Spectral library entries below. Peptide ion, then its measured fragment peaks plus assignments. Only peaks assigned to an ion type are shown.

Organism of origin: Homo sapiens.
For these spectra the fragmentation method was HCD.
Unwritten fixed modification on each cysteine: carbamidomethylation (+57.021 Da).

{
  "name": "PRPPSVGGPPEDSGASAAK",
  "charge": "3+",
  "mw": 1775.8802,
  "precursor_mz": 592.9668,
  "peaks": [[102.06, 12, "immonium E"], [129.10, 100, "y1-H2O"], [130.09, 23, "y1-NH3"], [145.10, 3, "y3++"], [147.11, 20, "y1"], [201.12, 4, "y2-NH3"], [212.10, 9, "int(GGP)"], [218.15, 4, "y2"], [237.13, 11, "b2-NH3"], [254.16, 18, "b2"], [342.13, 4, "int(PED)"], [346.20, 4, "b7++"], [374.71, 9, "b8++"], [376.22, 8, "y4"], [423.23, 5, "b9++"], [439.18, 3, "int(PPED)"], [466.72, 8, "y10++"], [495.25, 4, "int(PPSVGG)"], [504.28, 3, "y6"], [515.24, 18, "y11++"], [535.30, 9, "b5"], [591.31, 11, "y7"], [606.37, 4, "a6"], [634.36, 3, "b6"], [706.33, 11, "y8"], [720.41, 20, "a8"], [748.41, 56, "b8"], [835.38, 4, "y9"], [932.43, 40, "y10"]]
}
Posterior probability: 99%

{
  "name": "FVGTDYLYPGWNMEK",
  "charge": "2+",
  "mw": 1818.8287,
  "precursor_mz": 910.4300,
  "peaks": [[120.08, 28, "immonium F"], [129.10, 3, "y1-H2O"], [130.09, 2, "y1-NH3"], [136.08, 4, "immonium Y"], [147.11, 5, "y1"], [159.08, 2, "int(GT)"], [219.15, 40, "a2"], [247.15, 20, "b2"], [277.16, 2, "int(YL)"], [373.18, 3, "int(VGTD)"], [380.15, 3, "int(TDY)"], [392.19, 3, "int(DYL)"], [407.20, 2, "y3"], [455.21, 10, "int(PGWN)"], [520.24, 4, "b5"], [521.24, 14, "y4"], [665.29, 3, "b6-H2O"], [707.32, 4, "y5"], [715.29, 4, "int(PGWNME)"], [764.34, 9, "y6"], [778.38, 4, "b7-H2O"], [861.40, 100, "y7"], [1024.46, 41, "y8"], [1137.55, 13, "y9"], [1300.62, 10, "y10"], [1415.65, 3, "y11"]]
}
Posterior probability: 99%